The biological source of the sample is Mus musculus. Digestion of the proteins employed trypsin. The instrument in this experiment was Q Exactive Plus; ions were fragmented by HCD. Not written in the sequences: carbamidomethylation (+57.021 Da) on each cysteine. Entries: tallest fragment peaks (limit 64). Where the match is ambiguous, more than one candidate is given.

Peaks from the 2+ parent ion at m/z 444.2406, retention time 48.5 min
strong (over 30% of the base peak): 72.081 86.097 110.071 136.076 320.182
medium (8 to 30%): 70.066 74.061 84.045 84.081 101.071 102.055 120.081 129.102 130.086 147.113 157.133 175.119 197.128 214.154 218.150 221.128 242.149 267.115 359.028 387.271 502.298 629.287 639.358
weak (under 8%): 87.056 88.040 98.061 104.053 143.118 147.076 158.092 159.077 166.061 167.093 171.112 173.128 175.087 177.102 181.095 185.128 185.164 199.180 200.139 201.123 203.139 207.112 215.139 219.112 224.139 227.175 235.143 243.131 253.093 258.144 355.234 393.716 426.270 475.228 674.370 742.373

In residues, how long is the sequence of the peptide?
Residue count: 7.

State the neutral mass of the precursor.
Applying (m/z − 1.00728) × 2 yields 886.467 Da.

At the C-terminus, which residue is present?
Arginine, symbol R.

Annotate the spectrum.
- y_1 +R, 175.119
- y_3 +LV, 387.271
- y_4 +D, 502.298
- y_5 +H, 639.358
- y_5++, 320.182
- y_6++ +F, 393.716
- y_1-NH3, 158.092
- a_1, 74.061
- a_2, 221.128
- HD internal, 253.093
- immonium V, 72.081
- immonium L/I, 86.097
- immonium D, 88.040
- immonium H, 110.071
- immonium F, 120.081

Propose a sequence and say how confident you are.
{"TFHDLVR": "98%"}

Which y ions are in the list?
y1, y3, y4, y5 and y6.

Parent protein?
Ras-related protein M-Ras (Mras, O08989), residues 167 to 173.